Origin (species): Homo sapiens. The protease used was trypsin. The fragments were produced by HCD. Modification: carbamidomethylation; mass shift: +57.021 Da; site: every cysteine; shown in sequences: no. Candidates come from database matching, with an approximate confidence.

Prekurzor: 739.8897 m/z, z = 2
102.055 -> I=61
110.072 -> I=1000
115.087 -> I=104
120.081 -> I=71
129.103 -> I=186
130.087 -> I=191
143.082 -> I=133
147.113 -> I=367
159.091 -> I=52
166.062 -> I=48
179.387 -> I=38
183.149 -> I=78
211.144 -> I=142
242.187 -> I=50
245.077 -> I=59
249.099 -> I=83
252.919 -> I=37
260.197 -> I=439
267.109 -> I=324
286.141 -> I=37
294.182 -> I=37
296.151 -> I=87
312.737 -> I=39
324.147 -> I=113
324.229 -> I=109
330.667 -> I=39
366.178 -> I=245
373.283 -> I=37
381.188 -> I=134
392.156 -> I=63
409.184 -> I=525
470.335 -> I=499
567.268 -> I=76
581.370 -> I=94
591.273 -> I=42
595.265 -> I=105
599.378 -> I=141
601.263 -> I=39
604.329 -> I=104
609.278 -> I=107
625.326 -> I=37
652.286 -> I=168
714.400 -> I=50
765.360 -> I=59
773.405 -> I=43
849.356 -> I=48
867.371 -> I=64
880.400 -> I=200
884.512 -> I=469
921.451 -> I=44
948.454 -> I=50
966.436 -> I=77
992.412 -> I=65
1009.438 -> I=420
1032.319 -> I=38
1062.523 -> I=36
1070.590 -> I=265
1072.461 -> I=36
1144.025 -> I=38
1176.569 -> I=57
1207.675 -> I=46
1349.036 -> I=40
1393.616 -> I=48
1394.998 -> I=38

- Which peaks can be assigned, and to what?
  147.113 -> y1; 260.197 -> y2; 373.283 -> y3; 470.335 -> y4; 599.378 -> y5; 714.400 -> y6; 884.512 -> y8; 1070.590 -> y9; 604.329 -> y10++; 143.082 -> b1; 409.184 -> b3; 595.265 -> b4; 652.286 -> b5; 880.400 -> b7; 1009.438 -> b8; 129.103 -> y1-H2O; 130.087 -> y1-NH3; 242.187 -> y2-H2O; 581.370 -> y5-H2O; 115.087 -> a1; 381.188 -> a3; 567.268 -> a4; 183.149 -> internal PL-CO; 211.144 -> internal PL; 245.077 -> internal DE; 249.099 -> internal EH-H2O; 267.109 -> internal EH; 286.141 -> internal GLD; 296.151 -> internal HW-CO; 324.147 -> internal HW; 324.229 -> internal PLL; 102.055 -> immonium E; 110.072 -> immonium H; 159.091 -> immonium W

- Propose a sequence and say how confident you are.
  [+43.0058]-VEHWGLDEPLLK
Probability: 99%

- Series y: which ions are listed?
  y1, y2, y3, y4, y5, y6, y8, y9 and y10.